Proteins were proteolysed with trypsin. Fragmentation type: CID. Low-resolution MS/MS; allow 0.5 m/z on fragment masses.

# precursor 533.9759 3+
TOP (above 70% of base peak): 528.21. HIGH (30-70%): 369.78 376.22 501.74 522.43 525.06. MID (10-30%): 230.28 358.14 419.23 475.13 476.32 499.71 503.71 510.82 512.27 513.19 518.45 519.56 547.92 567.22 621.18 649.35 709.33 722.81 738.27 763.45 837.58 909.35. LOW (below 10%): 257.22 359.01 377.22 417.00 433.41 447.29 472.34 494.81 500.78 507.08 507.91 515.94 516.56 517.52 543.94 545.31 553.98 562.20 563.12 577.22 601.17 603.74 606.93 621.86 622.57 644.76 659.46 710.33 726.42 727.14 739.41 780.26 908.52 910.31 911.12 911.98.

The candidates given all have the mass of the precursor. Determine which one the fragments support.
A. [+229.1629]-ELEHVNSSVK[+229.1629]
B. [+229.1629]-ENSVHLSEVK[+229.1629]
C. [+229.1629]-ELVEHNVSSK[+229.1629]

A

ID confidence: high
Explained peaks: y1 (376.22), y2 (475.13), y3 (562.20), y4 (649.35), y5 (763.45), y9++ (621.18), b2 (472.34), b3 (601.17), b4 (738.27), b4++ (369.78), b5 (837.58), b5++ (419.23), b6++ (476.32), y1-H2O (358.14), y3-NH3 (545.31), b7-H2O++ (510.82), parent-H2O+++ (528.21), y1 iso1 (377.22), b4 iso1 (739.41)